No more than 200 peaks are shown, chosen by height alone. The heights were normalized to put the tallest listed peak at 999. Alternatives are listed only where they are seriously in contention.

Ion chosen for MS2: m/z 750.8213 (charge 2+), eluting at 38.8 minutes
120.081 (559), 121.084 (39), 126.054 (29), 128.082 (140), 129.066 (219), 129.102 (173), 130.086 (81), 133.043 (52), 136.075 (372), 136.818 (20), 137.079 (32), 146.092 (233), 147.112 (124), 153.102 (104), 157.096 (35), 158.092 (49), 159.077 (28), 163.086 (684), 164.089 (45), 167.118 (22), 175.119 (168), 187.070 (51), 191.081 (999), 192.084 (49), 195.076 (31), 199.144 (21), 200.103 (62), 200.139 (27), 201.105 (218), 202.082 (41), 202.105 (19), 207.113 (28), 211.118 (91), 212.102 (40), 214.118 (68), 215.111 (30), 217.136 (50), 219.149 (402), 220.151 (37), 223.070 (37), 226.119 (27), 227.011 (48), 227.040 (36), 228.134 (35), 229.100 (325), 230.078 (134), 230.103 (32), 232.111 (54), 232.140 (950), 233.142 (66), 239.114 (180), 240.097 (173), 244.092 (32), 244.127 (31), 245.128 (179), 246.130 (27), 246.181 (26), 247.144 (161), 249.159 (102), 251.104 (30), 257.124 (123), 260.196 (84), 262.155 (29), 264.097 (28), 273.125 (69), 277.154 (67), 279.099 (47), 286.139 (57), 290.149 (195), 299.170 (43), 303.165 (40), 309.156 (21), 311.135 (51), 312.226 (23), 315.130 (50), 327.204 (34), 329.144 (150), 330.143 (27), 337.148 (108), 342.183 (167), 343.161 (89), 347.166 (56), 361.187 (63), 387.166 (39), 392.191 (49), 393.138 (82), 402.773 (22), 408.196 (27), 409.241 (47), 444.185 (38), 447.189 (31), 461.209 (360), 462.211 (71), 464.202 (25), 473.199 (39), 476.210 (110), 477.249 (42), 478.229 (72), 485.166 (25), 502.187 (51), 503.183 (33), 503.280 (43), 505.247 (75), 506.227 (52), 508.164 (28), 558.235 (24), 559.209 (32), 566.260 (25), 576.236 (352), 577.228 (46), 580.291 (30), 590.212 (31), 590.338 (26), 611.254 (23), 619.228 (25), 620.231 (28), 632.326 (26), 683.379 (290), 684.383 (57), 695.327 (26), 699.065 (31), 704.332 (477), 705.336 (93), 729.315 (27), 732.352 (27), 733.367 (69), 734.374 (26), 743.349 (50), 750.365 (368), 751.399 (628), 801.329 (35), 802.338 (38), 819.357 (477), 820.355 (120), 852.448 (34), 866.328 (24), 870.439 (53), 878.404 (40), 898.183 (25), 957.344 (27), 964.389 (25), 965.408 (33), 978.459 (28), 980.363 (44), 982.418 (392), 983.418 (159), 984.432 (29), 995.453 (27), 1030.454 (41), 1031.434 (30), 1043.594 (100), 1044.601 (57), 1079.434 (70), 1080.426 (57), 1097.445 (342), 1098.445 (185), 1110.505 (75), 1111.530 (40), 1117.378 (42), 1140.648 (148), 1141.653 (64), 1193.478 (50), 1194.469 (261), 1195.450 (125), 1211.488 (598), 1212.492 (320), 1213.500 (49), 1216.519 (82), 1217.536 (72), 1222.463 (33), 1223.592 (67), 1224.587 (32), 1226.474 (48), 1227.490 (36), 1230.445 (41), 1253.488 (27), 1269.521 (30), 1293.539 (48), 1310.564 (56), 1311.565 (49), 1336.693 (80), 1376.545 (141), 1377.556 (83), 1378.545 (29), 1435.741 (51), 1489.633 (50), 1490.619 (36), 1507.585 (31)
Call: [Carbamyl]-FVNDYDKDNDGR (0.85); none of these (0.15)
Calculated monoisotopic mass: 1499.6277 Da; Share of listed intensity explained: 50%; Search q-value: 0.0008; From protein: Reticulocalbin-2 (RCN2, Q14257); Location: 235-246; Organism: Homo sapiens; Observed mass: 1499.628 Da; Order not fixed by the main ion series: none
Explained peaks:
| m/z | ion |
|---|---|
| 120.081 | imm. F |
| 121.084 | imm. F 13C |
| 136.075 | imm. Y |
| 137.079 | imm. Y 13C |
| 158.092 | y1-NH3 |
| 163.086 | a1 |
| 164.089 | a1 13C |
| 175.119 | y1 |
| 191.081 | b1 |
| 192.084 | b1 13C |
| 202.082 | internal-ND-CO |
| 214.118 | internal-VN |
| 215.111 | y2-NH3 |
| 230.078 | internal-ND |
| 232.140 | y2 |
| 233.142 | y2 13C |
| 244.127 | internal-DK |
| 262.155 | a2 |
| 279.099 | internal-DY |
| 290.149 | b2 |
| 329.144 | internal-VND |
| 330.143 | y3-NH3 |
| 347.166 | y3 |
| 387.166 | b3-NH3 |
| 393.138 | internal-NDY |
| 444.185 | y4-NH3 |
| 461.209 | y4 |
| 462.211 | y4 13C |
| 473.199 | internal-DKDN |
| 502.187 | b4-NH3 |
| 508.164 | internal-NDYD |
| 559.209 | y5-NH3 |
| 576.236 | y5 |
| 704.332 | y6 |
| 705.336 | y6 13C |
| 819.357 | y7 |
| 820.355 | y7 13C |
| 982.418 | y8 |
| 983.418 | y8 13C |
| 1079.434 | y9-H2O |
| 1097.445 | y9 |
| 1098.445 | y9 13C |
| 1193.478 | y10-H2O |
| 1194.469 | y10-NH3 |
| 1211.488 | y10 |
| 1212.492 | y10 13C |
| 1213.500 | y10 13C2 |
| 1293.539 | y11-NH3 |
| 1310.564 | y11 |
| 1311.565 | y11 13C |

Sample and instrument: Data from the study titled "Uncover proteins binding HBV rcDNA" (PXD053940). Sample: Homo sapiens. Conditions of this sample: strain: HepG2-NTCP-K7; material: cell extract; time: 5 min; extract: streptavidin bead pull-down, urea elution. The protease here was trypsin. Which instrument and fragmentation? Orbitrap Exploris 480 and HCD.